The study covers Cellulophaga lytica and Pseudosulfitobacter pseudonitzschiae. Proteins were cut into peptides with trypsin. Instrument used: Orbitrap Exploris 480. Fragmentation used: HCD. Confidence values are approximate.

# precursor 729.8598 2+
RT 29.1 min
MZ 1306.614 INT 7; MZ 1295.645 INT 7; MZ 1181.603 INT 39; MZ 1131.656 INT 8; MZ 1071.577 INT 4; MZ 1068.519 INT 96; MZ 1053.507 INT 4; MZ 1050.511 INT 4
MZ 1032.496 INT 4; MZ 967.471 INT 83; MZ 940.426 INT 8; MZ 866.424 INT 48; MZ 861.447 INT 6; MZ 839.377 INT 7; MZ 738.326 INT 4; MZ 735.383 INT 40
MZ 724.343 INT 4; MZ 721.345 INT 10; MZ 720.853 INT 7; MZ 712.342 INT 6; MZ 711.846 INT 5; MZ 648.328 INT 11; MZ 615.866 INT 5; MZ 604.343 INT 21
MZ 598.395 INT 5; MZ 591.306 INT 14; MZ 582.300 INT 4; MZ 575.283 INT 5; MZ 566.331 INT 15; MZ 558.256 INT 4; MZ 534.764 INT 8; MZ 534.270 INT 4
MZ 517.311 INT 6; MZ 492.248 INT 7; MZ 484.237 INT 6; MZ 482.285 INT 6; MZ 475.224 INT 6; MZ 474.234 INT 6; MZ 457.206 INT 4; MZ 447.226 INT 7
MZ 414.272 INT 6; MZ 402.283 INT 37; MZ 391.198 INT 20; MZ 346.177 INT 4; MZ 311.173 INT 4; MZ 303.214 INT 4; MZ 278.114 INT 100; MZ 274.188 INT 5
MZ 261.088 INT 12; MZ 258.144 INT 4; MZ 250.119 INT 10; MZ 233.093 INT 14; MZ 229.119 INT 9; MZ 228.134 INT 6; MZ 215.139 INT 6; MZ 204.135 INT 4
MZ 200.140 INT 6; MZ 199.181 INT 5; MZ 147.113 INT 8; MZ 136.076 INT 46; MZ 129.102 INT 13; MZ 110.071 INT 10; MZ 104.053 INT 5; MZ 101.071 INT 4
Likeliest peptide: YNLTTMMSDVRK [high]
Calculated monoisotopic mass: 1457.7007 Da | Error: +3.0 ppm | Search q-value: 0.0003 | From protein: Zinc-dependent metalloprotease (Celly_0681, F0RBB3) | Order taken from the database: none
Peak labels: 147.113 [y1], 303.214 [y2], 402.283 [y3], 517.311 [y4], 604.343 [y5], 735.383 [y6], 866.424 [y7], 967.471 [y8], 484.237 [y8++], 1068.519 [y9], 534.764 [y9++], 1181.603 [y10], 591.306 [y10++], 1295.645 [y11], 648.328 [y11++], 278.114 [b2], 391.198 [b3], 492.248 [b4], 129.102 [y1-H2O], 1050.511 [y9-H2O], 582.300 [y10-H2O++], 261.088 [b2-NH3], 474.234 [b4-H2O], 475.224 [b4-NH3], 575.283 [b5-H2O], 250.119 [a2], 720.853 [parent-H2O++], 721.345 [parent-NH3++], 200.140 [int NL-CO], 215.139 [int LT], 228.134 [int NL], 447.226 [int LTTM], 104.053 [imm. M], 136.076 [imm. Y]